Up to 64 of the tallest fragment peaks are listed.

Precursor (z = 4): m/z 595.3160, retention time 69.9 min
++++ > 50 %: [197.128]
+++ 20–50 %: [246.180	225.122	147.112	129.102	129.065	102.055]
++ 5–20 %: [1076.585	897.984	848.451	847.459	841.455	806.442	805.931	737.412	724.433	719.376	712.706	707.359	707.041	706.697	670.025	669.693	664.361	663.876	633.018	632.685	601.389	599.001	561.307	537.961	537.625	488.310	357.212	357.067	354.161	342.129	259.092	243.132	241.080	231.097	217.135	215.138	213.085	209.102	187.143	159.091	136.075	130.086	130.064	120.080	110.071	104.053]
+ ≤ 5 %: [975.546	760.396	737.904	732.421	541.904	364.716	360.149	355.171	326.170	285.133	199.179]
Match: [-17.0265]-QIEETLAHFHLTKDMLLEVK - 99%
Calculated monoisotopic mass: 2377.2352 Da
Precursor error: -0.1 ppm
Source protein: Hexokinase-1 (HK1, P19367)
Residues: 469-488
Protein's organism: Homo sapiens
Order not fixed by the main ion series: Q1-I2, H10-L11, L17-E18
Matched peaks:
147.112: y1+
246.180: y2+
488.310: y4+
601.389: y5+
732.421: y6+
847.459: y7+
975.546: y8+
1076.585: y9+
663.876: y11++
737.412: y12++
805.931: y13++
537.625: y13+++
841.455: y14++
561.307: y14+++
897.984: y15++
599.001: y15+++
632.685: y16+++
225.122: b2+
354.161: b3+
129.102: y1-H2O+
130.086: y1-NH3+
357.212: y3-H2O+
197.128: a2+
326.170: a3+
187.143: TL-CO internal
209.102: AH internal
213.085: ET-H2O internal
215.138: TL internal
231.097: ET internal
241.080: EE-H2O internal
243.132: IE internal
259.092: EE internal
285.133: HF internal
102.055: E immonium
104.053: M immonium
110.071: H immonium
120.080: F immonium
537.961: y13+++ isotope
633.018: y16+++ isotope

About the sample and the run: Derived from Homo sapiens. Sample conditions: material: ejaculated spermatozoa. The proteins had been digested by trypsin. Fragmentation was carried out by HCD.